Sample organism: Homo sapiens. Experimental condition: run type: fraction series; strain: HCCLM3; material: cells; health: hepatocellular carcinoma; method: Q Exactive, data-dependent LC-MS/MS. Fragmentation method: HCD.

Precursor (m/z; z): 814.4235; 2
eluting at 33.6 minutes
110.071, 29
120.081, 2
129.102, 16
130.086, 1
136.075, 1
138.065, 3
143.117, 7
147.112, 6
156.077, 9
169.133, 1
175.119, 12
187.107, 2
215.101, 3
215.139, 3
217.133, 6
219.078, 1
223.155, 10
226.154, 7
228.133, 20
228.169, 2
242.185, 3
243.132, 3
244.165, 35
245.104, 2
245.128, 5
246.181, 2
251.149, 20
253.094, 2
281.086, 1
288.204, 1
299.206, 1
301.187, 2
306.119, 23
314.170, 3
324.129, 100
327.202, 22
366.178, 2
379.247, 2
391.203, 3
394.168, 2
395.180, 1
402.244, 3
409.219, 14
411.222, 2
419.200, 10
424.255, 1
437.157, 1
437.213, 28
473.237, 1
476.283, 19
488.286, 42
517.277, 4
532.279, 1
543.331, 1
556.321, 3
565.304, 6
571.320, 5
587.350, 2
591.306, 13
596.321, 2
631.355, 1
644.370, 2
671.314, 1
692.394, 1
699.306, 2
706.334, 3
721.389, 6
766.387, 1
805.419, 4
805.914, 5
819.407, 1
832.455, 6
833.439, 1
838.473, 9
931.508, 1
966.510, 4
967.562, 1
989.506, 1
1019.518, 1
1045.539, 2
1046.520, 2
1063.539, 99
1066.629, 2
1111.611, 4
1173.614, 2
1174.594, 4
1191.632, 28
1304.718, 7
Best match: ADHLKPFLDDSTLR
Probability: 0.99
Molecular formula: C72H114N20O23
Calculated mass: 1626.8366 Da
Precursor mass error: -2.5 ppm
Order not fixed by the main ion series: A1-D2, P6-L8, S11-T12
Assigned peaks: b3 (324.129); y9 (1063.539); H immonium (110.071); b4 (437.213); y10 (1191.632); b3-H2O (306.119); int(HL) (251.149); y4 (476.283); a4 (409.219); y5 (591.306); y1 (175.119); b4-H2O (419.200); int(HL-CO) (223.155); y11 (1304.718); int(KP) (226.154); b5 (565.304); y12 2+ (721.389); int(PF-CO) (217.133); parent-NH3 2+ (805.914); int(PF) (245.128); parent-H2O 2+ (805.419); int(LK) (242.185); y6 (706.334); int(TL) (215.139); int(HLK) (379.247); int(DH) (253.094); y9-NH3 (1046.520); y10 2+ (596.321); F immonium (120.081); y10-H2O (1173.614); int(DHL) (366.178); int(PFLD) (473.237); y9 2+ (532.279); y2 (288.204)